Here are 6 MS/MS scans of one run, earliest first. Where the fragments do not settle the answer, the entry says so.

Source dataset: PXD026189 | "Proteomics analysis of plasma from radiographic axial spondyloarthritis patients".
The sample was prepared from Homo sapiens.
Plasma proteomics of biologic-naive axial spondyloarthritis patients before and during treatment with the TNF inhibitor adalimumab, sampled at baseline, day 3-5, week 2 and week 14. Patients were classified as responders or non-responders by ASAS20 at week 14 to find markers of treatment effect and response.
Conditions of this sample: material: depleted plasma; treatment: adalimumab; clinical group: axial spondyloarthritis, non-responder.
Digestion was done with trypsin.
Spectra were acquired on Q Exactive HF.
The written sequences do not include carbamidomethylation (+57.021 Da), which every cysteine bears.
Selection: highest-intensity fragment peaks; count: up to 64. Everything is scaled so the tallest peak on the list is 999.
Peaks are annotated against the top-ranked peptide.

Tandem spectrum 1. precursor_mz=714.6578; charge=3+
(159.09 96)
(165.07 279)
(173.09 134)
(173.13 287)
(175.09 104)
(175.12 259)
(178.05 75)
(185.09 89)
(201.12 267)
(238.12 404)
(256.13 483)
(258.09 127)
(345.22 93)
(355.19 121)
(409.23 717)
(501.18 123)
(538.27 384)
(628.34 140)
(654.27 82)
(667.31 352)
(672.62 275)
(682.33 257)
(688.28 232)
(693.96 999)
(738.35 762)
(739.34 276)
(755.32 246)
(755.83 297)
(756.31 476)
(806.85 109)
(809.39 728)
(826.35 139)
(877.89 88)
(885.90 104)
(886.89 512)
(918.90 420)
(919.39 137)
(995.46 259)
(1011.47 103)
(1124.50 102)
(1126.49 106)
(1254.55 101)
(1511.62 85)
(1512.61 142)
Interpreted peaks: y1 at 175.12 | y3 at 409.23 | y4 at 538.27 | y5 at 667.31 | y6 at 738.35 | y7 at 809.39 | y8 at 995.46 | y9 at 1124.50 | y12++ at 755.83 | b2 at 173.09 | y14-NH3++ at 826.35 | b3-H2O at 256.13 | b4-H2O at 355.19 | TV-CO internal at 173.13 | TV internal at 201.12 | PC internal at 258.09 | immonium W at 159.09
Proposed peptide: ATTVTGTPCQ[+0.9840]EWAAQ[+0.9840]EPHR [70%]; ATTVTGTPCQEWAAQ[+0.9840]EPHR selected as M+1 [25%]
Taxon: Homo sapiens

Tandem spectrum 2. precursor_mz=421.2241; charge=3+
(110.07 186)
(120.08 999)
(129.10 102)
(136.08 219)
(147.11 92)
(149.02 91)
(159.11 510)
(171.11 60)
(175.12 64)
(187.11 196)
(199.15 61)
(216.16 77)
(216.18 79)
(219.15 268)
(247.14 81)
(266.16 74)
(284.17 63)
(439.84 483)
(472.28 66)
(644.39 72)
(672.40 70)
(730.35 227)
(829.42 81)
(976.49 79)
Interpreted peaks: y1 at 147.11 | y2 at 284.17 | y5 at 730.35 | y6 at 829.42 | y7 at 976.49 | b2 at 187.11 | y1-H2O at 129.10 | y2-H2O at 266.16 | a2 at 159.11 | VF-CO internal at 219.15 | VF internal at 247.14 | immonium H at 110.07 | immonium F at 120.08
Proposed peptide: VSVFVDW[+31.9898]IHK [85%]
Cleavages seen: 6 of 9

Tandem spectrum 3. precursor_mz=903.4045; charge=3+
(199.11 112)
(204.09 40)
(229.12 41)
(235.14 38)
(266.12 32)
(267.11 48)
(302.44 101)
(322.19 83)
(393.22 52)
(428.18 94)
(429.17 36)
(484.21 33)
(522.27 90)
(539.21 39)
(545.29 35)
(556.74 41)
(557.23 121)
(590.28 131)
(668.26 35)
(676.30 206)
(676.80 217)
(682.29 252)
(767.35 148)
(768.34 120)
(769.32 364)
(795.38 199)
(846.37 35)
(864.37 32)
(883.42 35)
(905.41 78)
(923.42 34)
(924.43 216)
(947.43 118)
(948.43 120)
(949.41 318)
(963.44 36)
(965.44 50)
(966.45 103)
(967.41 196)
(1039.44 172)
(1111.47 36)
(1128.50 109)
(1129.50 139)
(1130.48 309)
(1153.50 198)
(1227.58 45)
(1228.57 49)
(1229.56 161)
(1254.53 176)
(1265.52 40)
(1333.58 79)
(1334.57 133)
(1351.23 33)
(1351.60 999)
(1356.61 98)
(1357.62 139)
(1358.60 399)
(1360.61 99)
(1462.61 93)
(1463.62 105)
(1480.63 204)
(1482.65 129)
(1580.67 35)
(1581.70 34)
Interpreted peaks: y2 at 322.19 | y3 at 393.22 | y4 at 522.27 | y5 at 682.29 | y6 at 795.38 | y7 at 924.43 | y8 at 1039.44 | y9 at 1153.50 | y10 at 1254.53 | y11 at 1351.60 | y11++ at 676.30 | y12 at 1480.63 | b2 at 267.11 | b6 at 768.34 | b8 at 966.45 | b9 at 1129.50 | b10 at 1228.57 | b11 at 1357.62 | y11-H2O at 1333.58 | y11-NH3 at 1334.57 | y12-H2O at 1462.61 | y12-NH3 at 1463.62 | b8-H2O at 948.43 | b8-NH3 at 949.41 | b9-H2O at 1111.47 | b9-NH3++ at 556.74 | PT internal at 199.11 | VE internal at 229.12 | PTND internal at 428.18 | Q[+0.9840]PQE internal at 484.21 | PTYVE internal at 590.28 | y11++ 13C at 676.80
Proposed peptide: HQ[+0.9840]PQEFPTYVEPTNDEICEAFR [50%]; HQPQEFPTYVEPTNDEICEAFR selected as M+1 [30%]; HQPQ[+0.9840]EFPTYVEPTNDEICEAFR [10%]

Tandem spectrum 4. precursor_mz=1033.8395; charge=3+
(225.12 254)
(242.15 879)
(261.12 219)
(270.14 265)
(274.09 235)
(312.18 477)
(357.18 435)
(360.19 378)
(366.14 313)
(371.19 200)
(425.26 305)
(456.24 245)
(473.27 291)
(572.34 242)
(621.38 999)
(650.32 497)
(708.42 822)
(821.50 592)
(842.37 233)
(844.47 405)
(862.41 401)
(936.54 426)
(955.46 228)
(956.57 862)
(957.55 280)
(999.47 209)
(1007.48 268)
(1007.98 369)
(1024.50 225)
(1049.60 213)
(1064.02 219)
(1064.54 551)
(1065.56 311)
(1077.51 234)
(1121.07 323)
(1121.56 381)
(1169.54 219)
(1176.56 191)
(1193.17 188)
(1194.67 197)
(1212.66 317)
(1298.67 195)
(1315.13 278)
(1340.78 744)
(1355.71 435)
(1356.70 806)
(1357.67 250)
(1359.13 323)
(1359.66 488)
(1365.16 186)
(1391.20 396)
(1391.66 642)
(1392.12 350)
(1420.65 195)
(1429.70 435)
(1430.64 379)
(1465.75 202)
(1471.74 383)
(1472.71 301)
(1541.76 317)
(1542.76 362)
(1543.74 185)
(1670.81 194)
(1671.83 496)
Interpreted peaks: y2 at 312.18 | y3 at 425.26 | y5 at 621.38 | y6 at 708.42 | y7 at 821.50 | y8 at 936.54 | y9 at 1065.56 | y10 at 1212.66 | y12 at 1356.70 | y13 at 1471.74 | y14 at 1542.76 | y15 at 1670.81 | y18++ at 1007.98 | y20++ at 1121.07 | y24++ at 1365.16 | b2 at 242.15 | b3 at 371.19 | b12 at 1429.70 | y18-NH3++ at 999.47 | y25-H2O++ at 1420.65 | b2-NH3 at 225.12 | b7-NH3 at 842.37 | b8-NH3 at 955.46
Proposed peptide: LQETSNWLLSQQ[+0.9840]QADGSFQ[+0.9840]DLSPVIHR [35%]; LQETSNWLLSQ[+0.9840]QQADGSFQ[+0.9840]DLSPVIHR [30%]; LQETSNWLLSQQQ[+0.9840]ADGSFQ[+0.9840]DLSPVIHR [20%]; LQETSN[+0.9840]WLLSQQQADGSFQ[+0.9840]DLSPVIHR [5%]
Taxon: Homo sapiens

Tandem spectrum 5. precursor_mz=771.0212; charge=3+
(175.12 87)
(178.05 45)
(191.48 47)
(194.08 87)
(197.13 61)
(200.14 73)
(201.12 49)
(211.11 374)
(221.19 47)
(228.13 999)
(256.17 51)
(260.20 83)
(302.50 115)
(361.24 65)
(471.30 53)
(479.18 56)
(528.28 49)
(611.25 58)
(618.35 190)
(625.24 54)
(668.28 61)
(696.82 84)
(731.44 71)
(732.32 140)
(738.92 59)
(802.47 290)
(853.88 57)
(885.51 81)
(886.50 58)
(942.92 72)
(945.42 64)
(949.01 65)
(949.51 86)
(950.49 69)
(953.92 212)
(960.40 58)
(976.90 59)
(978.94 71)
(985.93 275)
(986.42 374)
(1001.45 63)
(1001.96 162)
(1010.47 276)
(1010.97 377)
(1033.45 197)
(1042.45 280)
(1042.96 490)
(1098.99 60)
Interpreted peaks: y2 at 260.20 | y3 at 361.24 | y5 at 618.35 | y6 at 731.44 | y7 at 802.47 | y8 at 949.51 | y11++ at 696.82 | y16++ at 985.93 | y17++ at 1042.45 | b2 at 228.13 | y4-H2O at 471.30 | y8-CH4SO at 885.51 | y16-CH4SO++ at 953.92 | y16-H2O++ at 976.90 | y17-CH4SO++ at 1010.47 | y17-H2O++ at 1033.45 | b2-NH3 at 211.11 | a2 at 200.14 | LS internal at 201.12 | y17-CH4SO++ 13C at 1010.97
Proposed peptide: VQLSNDFDEYIM[+15.9949]AIEQTIK plus a calcium ion in place of two protons (+37.947 Da), site not determined [90%]
Taxon: Homo sapiens

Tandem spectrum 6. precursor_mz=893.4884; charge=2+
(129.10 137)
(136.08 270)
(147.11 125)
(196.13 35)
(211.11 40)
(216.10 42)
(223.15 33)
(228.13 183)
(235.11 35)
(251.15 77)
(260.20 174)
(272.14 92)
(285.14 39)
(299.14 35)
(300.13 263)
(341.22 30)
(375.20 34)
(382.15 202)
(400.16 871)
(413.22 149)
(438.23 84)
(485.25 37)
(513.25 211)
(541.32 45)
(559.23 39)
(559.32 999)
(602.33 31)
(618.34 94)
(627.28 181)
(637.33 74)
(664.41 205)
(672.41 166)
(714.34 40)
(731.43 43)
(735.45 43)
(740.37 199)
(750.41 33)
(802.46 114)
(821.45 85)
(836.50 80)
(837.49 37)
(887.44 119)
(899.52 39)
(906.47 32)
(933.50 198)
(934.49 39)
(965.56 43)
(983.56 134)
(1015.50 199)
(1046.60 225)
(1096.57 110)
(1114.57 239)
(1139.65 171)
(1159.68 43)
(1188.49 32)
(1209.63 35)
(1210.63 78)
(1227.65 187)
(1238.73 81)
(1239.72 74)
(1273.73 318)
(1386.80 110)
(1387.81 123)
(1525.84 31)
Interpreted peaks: y1 at 147.11 | y2 at 260.20 | y4 at 559.32 | y5 at 672.41 | y8 at 1046.60 | y9 at 1159.68 | y10 at 1273.73 | y11 at 1386.80 | b3 at 400.16 | b4 at 513.25 | b5 at 627.28 | b6 at 740.37 | b7 at 887.44 | b8 at 1015.50 | b9 at 1114.57 | b10 at 1227.65 | y1-H2O at 129.10 | b3-H2O at 382.15 | b10-H2O at 1209.63 | b10-NH3 at 1210.63 | a2 at 235.11 | a4 at 485.25 | HI-CO internal at 223.15 | IN internal at 228.13 | HI internal at 251.15 | PW[+15.9949]-CO internal at 272.14 | FH internal at 285.14 | PW[+15.9949] internal at 300.13 | INL internal at 341.22 | LPW[+15.9949] internal at 413.22 | y11 13C at 1387.81
Proposed peptide: DFHINLFQVLPW[+15.9949]LK [70%]; DFHINLFQVLP[+15.9949]WLK [5%]